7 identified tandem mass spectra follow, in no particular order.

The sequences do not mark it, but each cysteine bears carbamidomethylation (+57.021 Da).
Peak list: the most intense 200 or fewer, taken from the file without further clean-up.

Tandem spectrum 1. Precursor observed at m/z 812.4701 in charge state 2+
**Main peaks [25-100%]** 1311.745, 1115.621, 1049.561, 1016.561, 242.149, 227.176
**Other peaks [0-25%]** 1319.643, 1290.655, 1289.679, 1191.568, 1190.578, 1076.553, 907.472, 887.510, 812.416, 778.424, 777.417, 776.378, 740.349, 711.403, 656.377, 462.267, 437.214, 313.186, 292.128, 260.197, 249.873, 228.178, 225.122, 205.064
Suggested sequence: ALQPVVENLDLATLK
Probability correct: 90%
Lower-ranked matches: none close
Chemical formula: C73H126N18O23
Bond coverage: 5 of 14
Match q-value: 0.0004
Interpreted peaks:
260.197,y2
887.510,y8
1016.561,y9
1115.621,y10
1311.745,y12
656.377,y12(2+)
313.186,b3
711.403,y13-18(2+)
242.149,LQ internal

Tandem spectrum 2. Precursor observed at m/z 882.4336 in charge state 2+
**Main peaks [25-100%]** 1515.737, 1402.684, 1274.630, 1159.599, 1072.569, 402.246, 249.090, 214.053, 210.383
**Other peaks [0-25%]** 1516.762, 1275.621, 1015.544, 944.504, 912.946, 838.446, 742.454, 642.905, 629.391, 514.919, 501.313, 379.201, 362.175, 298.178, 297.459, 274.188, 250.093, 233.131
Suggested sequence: TM[Oxidation]LQDSGASDLQVQVR
Probability correct: 99%
Lower-ranked matches: none close
Chemical formula: C71H122N22O28S
Bond coverage: 11 of 15
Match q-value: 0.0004
Interpreted peaks:
274.188,y2
402.246,y3
501.313,y4
742.454,y6
944.504,y8
1015.544,y9
1072.569,y10
1159.599,y11
1274.630,y12
1402.684,y13
249.090,b2
362.175,b3
298.178,b3-64
250.093,b2 isotope

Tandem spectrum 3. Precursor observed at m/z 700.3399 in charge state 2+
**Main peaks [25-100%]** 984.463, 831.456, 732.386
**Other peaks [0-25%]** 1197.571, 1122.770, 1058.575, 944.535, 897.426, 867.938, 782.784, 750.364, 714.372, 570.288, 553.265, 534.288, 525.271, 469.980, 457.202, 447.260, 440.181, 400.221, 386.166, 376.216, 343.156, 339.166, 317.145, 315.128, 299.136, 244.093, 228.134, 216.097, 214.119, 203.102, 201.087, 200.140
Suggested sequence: TTNVSFSESATQK
Probability correct: 99%
Lower-ranked matches: none close
Chemical formula: C58H94N16O24
Bond coverage: 8 of 12
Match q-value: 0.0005
Interpreted peaks:
376.216,y3
447.260,y4
534.288,y5
750.364,y7
897.426,y8
984.463,y9
1197.571,y11
203.102,b2
317.145,b3
299.136,b3-18

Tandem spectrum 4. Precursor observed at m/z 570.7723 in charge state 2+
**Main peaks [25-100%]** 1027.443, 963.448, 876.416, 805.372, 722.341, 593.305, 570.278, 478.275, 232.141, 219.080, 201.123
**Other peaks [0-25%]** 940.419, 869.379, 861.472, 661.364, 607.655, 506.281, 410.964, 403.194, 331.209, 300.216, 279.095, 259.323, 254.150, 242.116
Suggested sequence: ISAM[Oxidation]EDFVGR
Probability correct: 99%
Lower-ranked matches: none close
Chemical formula: C48H77N13O17S
Bond coverage: 8 of 9
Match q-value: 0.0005
Interpreted peaks:
232.141,y2
331.209,y3
478.275,y4
593.305,y5
722.341,y6
869.379,y7
940.419,y8
1027.443,y9
201.123,b2
876.416,y8-64
963.448,y9-64
254.150,b3-18
219.080,AM[Oxidation] internal

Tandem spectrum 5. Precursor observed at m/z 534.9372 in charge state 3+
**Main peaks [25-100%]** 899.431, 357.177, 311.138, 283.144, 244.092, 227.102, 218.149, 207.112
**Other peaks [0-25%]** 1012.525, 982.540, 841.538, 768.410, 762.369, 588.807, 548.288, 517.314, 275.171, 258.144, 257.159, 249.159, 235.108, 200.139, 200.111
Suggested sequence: AYDQIIHDVCIQK
Probability correct: 99%
Lower-ranked matches: none close
Chemical formula: C70H111N19O22S
Bond coverage: 5 of 12
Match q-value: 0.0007
Interpreted peaks:
275.171,y2
548.288,y4
899.431,y7
1012.525,y8
235.108,b2
257.159,y2-18
258.144,y2-17
207.112,a2
357.177,DQI internal

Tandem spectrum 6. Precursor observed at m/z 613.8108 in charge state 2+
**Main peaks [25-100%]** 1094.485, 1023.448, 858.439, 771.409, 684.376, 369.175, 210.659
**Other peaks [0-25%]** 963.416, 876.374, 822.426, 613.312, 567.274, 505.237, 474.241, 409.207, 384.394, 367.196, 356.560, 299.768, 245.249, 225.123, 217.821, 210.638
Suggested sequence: [Gln->pyro-Glu]-QLGSSSPLNNAR
Probability correct: 90%
Lower-ranked matches: none close
Chemical formula: C50H83N17O19
Bond coverage: 5 of 11
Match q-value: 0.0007
Interpreted peaks:
474.241,y4
684.376,y6
771.409,y7
858.439,y8
225.123,b2
369.175,b4

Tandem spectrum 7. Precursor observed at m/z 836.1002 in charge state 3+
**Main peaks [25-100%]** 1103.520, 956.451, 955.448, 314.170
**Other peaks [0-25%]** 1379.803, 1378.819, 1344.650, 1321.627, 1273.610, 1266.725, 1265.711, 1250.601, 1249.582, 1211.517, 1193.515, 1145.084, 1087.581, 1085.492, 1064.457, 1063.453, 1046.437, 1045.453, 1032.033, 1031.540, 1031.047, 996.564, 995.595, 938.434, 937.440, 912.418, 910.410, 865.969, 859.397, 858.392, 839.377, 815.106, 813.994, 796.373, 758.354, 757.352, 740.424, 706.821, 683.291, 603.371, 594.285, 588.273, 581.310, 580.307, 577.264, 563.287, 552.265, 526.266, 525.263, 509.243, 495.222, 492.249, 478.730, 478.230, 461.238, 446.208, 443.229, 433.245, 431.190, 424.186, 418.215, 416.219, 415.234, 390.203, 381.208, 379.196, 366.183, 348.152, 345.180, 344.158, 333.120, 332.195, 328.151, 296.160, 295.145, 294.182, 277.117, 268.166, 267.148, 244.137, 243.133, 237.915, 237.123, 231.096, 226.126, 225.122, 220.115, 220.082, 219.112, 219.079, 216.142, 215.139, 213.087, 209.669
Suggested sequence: M[Oxidation]ANLACVGSHAINGVAALHTELLK
Probability correct: 90%
Lower-ranked matches: none close
Chemical formula: C107H180N32O33S2
Bond coverage: 10 of 23
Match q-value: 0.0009
Interpreted peaks:
603.371,y5
740.424,y6
995.595,y9
1265.711,y12
1378.819,y13
865.969,y17(2+)
1031.047,y20(2+)
1087.581,y21(2+)
219.079,b2
333.120,b3
446.208,b4
706.821,b14(2+)
220.082,b2 isotope
1031.540,y20(2+) isotope
1032.033,y20(2+) 2nd isotope
1266.725,y12 isotope

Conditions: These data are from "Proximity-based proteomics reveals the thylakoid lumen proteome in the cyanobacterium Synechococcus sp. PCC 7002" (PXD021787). Organisms in this study: Synechococcus sp. and Picosynechococcus sp. PCC 7002. The protease used was trypsin. The instrument used was Q Exactive HF-X. Fragment m/z values are singly charged equivalents where a charge could be assigned, and as recorded otherwise.